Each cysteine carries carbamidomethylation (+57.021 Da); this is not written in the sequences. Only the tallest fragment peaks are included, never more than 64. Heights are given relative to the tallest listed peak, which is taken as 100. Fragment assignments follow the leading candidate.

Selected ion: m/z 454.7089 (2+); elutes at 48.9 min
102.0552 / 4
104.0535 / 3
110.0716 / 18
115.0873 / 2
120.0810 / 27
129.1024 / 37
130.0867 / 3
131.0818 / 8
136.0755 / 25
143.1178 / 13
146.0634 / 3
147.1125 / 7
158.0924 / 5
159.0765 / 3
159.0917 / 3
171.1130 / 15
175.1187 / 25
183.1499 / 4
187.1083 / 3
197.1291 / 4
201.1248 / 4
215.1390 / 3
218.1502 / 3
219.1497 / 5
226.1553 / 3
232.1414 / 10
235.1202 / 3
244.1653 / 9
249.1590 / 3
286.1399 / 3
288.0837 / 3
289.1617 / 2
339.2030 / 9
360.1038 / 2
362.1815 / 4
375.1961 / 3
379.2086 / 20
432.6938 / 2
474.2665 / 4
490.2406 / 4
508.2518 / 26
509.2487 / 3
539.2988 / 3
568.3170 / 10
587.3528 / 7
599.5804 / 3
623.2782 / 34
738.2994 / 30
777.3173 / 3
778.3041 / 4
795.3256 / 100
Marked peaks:
102.0552,imm E
120.0810,imm F
143.1178,a(2)
158.0924,y(1)-17
171.1130,b(2)
175.1187,y(1)
232.1414,y(2)
286.1399,b(3)
288.0837,int. GDD
360.1038,int. DDE
362.1815,y(3)-17
379.2086,y(3)
490.2406,y(4)-18
508.2518,y(4)
623.2782,y(5)
738.2994,y(6)
777.3173,y(7)-18
778.3041,y(7)-17
795.3256,y(7)
Interpretation: LGDDEFGR
Match confidence: secure, 99%
PTMs: none; Chemical formula: C38H57N11O15; Mass error: -0.3 ppm; Bond coverage: 7 of 7; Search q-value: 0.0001; Observed mass: 907.403 Da; Stretches of unproven order: none

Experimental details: Proteins were cut into peptides with trypsin. The instrument in this experiment was Q Exactive.